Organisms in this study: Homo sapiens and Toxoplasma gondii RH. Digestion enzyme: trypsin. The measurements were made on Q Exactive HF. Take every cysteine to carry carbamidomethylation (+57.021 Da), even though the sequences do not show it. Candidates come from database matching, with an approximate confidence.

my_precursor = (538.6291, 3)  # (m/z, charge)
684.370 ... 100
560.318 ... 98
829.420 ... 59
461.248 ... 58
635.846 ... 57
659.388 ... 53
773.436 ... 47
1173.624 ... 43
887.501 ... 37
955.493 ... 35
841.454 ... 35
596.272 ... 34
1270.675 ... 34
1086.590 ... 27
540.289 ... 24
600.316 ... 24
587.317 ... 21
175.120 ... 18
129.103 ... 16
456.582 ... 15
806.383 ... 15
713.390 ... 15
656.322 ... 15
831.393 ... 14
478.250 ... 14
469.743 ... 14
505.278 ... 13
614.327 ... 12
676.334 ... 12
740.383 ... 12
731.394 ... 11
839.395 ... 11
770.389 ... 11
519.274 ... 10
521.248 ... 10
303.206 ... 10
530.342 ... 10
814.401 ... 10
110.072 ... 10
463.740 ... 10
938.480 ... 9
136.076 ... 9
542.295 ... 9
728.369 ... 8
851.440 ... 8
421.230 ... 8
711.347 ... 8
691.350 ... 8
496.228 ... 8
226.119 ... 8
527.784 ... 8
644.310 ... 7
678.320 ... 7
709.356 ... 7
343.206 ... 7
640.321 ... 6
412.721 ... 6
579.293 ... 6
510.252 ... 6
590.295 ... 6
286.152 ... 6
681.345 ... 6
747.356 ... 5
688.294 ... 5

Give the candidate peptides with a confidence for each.
GKREELQNVVSAQR
Reliability: very strong

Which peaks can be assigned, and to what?
175.120 = y1 +R | 461.248 = y4 +SAQ | 560.318 = y5 +V | 659.388 = y6 +V | 773.436 = y7 +N | 600.316 = b5 | 713.390 = b6 +L | 841.454 = b7 +Q | 421.230 = b7^2 | 955.493 = b8 +N | 478.250 = b8^2 | 527.784 = b9^2 +V | 286.152 = y2-17 | 542.295 = y5-18 | 412.721 = b7-17^2 | 938.480 = b8-17 | 469.743 = b8-17^2 | 519.274 = b9-17^2
Probably mixed in: DKPPSAQDLEQVKR/3 at m/z 537.62, with 530.342 = y4 | 839.395 = b8 | 887.501 = y7 | 1086.590 = y9 | 1173.624 = y10 | 1270.675 = y11